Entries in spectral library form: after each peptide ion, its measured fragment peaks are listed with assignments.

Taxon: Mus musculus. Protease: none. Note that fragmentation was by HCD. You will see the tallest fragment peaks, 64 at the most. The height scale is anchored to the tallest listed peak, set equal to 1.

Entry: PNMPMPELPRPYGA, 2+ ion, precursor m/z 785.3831
104.054 <0.03> (M immonium)
120.081 <0.03>
126.022 <0.13>
129.103 <0.09>
132.102 <0.02>
136.062 <0.12>
136.076 <0.04> (Y immonium)
153.103 <0.03>
159.059 <0.03>
167.082 <0.05>
184.074 <0.03>
184.108 <0.06> (a2)
195.077 <0.02> (b2-NH3)
201.106 <0.06> (MP-CO internal)
203.139 <0.12>
208.064 <0.02>
212.103 <1.00> (b2)
218.096 <0.02>
227.103 <0.03> (PE internal)
229.101 <0.06> (MP internal)
257.132 <0.11>
261.128 <0.04>
308.092 <0.02>
315.149 <0.05> (a3)
319.243 <0.03>
325.133 <0.02> (b3-H2O)
326.117 <0.04> (b3-NH3)
337.253 <0.10>
340.187 <0.02> (PEL internal)
343.144 <0.28> (b3)
348.071 <0.24>
355.264 <0.06>
359.201 <0.90>
360.141 <0.03> (MPM internal)
361.685 <0.03>
370.691 <0.02>
371.139 <0.02>
407.193 <0.02> (y4)
423.170 <0.03> (b4-NH3)
427.233 <0.07>
440.197 <0.05> (b4)
462.268 <0.22>
478.213 <0.02>
480.279 <0.25>
483.775 <0.02>
495.239 <0.05>
498.289 <0.03>
500.267 <0.09> (y9++)
527.807 <0.02>
571.238 <0.03> (b5)
614.314 <0.02> (y11++)
660.348 <0.12> (y6)
679.834 <0.04> (y12++)
740.374 <0.18>
773.432 <0.07> (y7)
825.463 <0.03>
853.458 <0.34>
902.474 <0.02> (y8)
999.528 <0.33> (y9)
1052.564 <0.02>
1055.590 <0.19>
1130.568 <0.06> (y10)
1227.622 <0.44> (y11)
1358.663 <0.05> (y12)
How sure: high, 99%